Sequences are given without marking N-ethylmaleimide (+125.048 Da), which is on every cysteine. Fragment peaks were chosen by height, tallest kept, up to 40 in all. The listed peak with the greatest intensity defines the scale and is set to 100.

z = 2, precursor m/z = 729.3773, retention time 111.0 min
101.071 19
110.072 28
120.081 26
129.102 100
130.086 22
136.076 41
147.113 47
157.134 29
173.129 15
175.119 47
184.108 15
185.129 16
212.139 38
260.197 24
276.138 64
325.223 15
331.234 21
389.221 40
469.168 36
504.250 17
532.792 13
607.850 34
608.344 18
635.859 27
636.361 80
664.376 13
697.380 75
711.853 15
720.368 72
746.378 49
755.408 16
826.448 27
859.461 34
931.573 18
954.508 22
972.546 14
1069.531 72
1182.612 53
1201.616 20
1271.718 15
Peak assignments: 147.11: y1 | 260.20: y2 | 331.23: y3 | 608.34: y5 | 755.41: y6 | 826.45: y7 | 954.51: y8 | 1069.53: y9 | 1182.61: y10 | 276.14: b2 | 389.22: b3 | 504.25: b4 | 129.10: y1-H2O | 130.09: y1-NH3 | 212.14: b2-CH4SO | 325.22: b3-CH4SO | 697.38: precursor-CH4SO^2+ | 720.37: precursor-H2O^2+ | 157.13: AL-CO internal | 185.13: AL internal | 101.07: Q immonium | 120.08: F immonium | 136.08: Y immonium
Proposed peptides:
* M(ox)KIDQAFNYALK (very high)
Modified residues: oxidation on M1; Elemental formula: C66H104N16O19S; Calculated mass: 1456.7384 Da; Matched intensity: 65%; Backbone bonds with an ion: 9 of 11; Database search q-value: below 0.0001; Residues whose order the peaks leave open: M1-K2, N8-Y9

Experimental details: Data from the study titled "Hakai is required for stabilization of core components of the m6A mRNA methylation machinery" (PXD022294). The biological source of the sample is Drosophila melanogaster. Enzymatic digestion was performed using trypsin. The measurements used Q Exactive Plus as the mass spectrometer and HCD for fragmentation.